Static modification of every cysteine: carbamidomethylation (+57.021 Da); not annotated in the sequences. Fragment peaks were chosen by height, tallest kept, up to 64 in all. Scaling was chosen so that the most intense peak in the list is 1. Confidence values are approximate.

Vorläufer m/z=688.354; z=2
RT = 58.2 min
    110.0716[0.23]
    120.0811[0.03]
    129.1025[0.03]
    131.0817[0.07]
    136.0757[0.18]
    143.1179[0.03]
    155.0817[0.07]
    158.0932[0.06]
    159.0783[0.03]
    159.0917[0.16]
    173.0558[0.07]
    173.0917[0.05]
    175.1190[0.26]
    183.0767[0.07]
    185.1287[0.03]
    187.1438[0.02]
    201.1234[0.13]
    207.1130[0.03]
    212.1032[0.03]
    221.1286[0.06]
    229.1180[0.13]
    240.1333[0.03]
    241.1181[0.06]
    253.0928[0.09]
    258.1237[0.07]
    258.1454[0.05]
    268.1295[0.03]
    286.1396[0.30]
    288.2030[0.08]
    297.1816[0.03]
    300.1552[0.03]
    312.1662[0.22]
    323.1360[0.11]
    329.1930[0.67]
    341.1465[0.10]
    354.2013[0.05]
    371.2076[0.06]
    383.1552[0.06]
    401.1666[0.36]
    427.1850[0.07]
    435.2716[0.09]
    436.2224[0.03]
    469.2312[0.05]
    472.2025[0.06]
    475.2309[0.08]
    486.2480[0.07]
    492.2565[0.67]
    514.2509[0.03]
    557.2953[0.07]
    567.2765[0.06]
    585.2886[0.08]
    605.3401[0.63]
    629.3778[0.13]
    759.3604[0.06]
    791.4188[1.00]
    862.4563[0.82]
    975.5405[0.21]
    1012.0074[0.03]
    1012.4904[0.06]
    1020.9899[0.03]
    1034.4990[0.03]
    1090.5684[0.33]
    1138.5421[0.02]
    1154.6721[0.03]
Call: DGLDLAWLYPGR - 99%
Mods: none
Molecular formula: C64H94N16O18
Monoisotopic mass: 1374.6932 Da
Bonds covered: 9 of 11
Observed mass: 1374.693 Da
Assigned peaks:
791.42,y6
862.46,y7
492.26,y4
329.19,y3
605.34,y5
401.17,b4
1090.57,y9
286.14,b3
175.12,y1
312.17,y3-NH3
975.54,y8
136.08,Imm-Y
159.09,Imm-W
229.12,internal-LD
201.12,internal-LD-CO
585.29,b6
475.23,y4-NH3
155.08,internal-PG
258.12,internal-AW
173.06,b2
557.30,a6
383.16,b4-H2O
158.09,y1-NH3
567.28,b6-H2O
371.21,internal-LAW
258.15,a3
300.16,internal-DLA
268.13,b3-H2O
514.25,b5
185.13,internal-LA

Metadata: The biological material was derived from Homo sapiens. Fragmented by HCD.